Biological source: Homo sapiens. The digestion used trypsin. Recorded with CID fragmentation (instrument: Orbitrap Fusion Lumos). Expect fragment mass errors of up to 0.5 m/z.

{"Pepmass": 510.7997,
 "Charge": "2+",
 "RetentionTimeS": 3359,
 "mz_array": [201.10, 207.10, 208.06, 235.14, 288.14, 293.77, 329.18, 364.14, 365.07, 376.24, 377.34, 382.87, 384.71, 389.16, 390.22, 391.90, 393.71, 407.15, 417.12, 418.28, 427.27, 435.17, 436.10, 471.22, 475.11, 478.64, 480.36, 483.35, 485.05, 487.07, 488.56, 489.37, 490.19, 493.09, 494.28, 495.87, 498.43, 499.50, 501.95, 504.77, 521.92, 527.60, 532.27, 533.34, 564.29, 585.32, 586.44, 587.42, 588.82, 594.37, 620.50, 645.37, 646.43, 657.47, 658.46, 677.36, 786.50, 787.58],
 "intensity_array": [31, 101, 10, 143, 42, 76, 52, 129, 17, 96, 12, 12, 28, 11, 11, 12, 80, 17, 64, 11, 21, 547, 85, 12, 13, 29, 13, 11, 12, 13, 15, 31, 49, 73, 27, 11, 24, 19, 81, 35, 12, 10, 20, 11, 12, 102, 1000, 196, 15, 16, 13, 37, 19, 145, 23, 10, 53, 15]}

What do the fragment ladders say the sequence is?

The neutral mass calculated from the precursor m/z 510.7997 and charge 2+ is 1019.585 Da.

y ions in order from the C-terminus, measured from water plus a proton (19.018):
y1 376.24: +357.22 = K(+229.16)
y2 489.37: +113.13 = L/I
y3 586.44: +97.07 = P
y4 657.47: +71.03 = A
y5 786.50: +129.03 = E
From the end of the y ladder to the whole peptide (MH+): 234.09 = a gap that could be A + Y, or F + S, or H + P, or M(+15.99) + S

b-ion ladder, read starting at the N-terminus, from a single proton (1.007):
b2 235.14: +234.13 = a gap that could be A + Y, or F + S, or H + P, or M(+15.99) + S
b3 364.14: +129.00 = E
b4 435.17: +71.03 = A
b6 645.37: +210.20 = a gap that could be L/I + P
Interval from the last b ion to the full peptide (MH+ less H2O): 357.21 = K(+229.16)

Together the steps give [gap 234.13]EAPLK[TMT6plex], with each open stretch written as its mass. L = Leu or Ile.

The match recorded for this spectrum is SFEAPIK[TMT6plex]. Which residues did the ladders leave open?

SF weighs 234.100, for the gap of 234.13.
Whole peptide: calculated 1019.585 Da, measured 1019.585.

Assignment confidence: 0.99
Fragment matches: a2 (207.10), b2 (235.14), y4(2+) (329.18), b3 (364.14), b3 iso1 (365.07), y1 (376.24), y1 iso1 (377.34), y5-H2O(2+) (384.71), y5(2+) (393.71), b4-H2O (417.12), b4-H2O iso1 (418.28), b4 (435.17), b4 iso1 (436.10), y2 (489.37), precursor-H2O(2+) (501.95), y3 (586.44), y3 iso1 (587.42), b6 (645.37), b6 iso1 (646.43), y4 (657.47), y4 iso1 (658.46), y5 (786.50), y5 iso1 (787.58)